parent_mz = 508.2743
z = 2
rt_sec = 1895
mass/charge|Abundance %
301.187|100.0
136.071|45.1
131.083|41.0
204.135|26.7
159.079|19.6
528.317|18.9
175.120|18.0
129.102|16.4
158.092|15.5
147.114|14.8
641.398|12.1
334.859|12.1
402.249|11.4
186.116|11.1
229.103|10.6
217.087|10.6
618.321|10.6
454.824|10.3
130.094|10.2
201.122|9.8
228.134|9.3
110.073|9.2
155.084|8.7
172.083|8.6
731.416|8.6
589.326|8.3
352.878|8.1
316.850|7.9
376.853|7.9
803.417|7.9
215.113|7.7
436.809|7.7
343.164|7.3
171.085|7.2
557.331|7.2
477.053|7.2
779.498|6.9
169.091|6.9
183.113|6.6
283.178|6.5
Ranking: {"SATDLGGLPGK": 0.99}
Modifications: none | Elemental formula: C43H74N12O16 | Precursor error: -0.5 ppm | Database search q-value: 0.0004 | Source protein: DNA gyrase subunit B (gyrB, Q8NUD3) | Protein's organism: Corynebacterium glutamicum | Order taken from the database: S1-A2, T3-D4, G6-L8
Assigned peaks: 129.10 = y1-18 | 131.08 = a2 | 147.11 = y1 | 155.08 = internal-PG | 159.08 = b2 | 204.14 = y2 | 228.13 = internal-LGG | 283.18 = y3-18 | 301.19 = y3 | 343.16 = internal-DLGG | 528.32 = y6 | 641.40 = y7

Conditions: Origin (species): Corynebacterium glutamicum ATCC 13032. Sample conditions: strain: ATCC 13032; genotype: wild type; material: cells; medium: glucose minimal medium; time: late exponential phase; treatment: regular iron; dose: 36 µM iron. The enzyme used for digestion was trypsin. Mass spectrometer: TripleTOF 6600.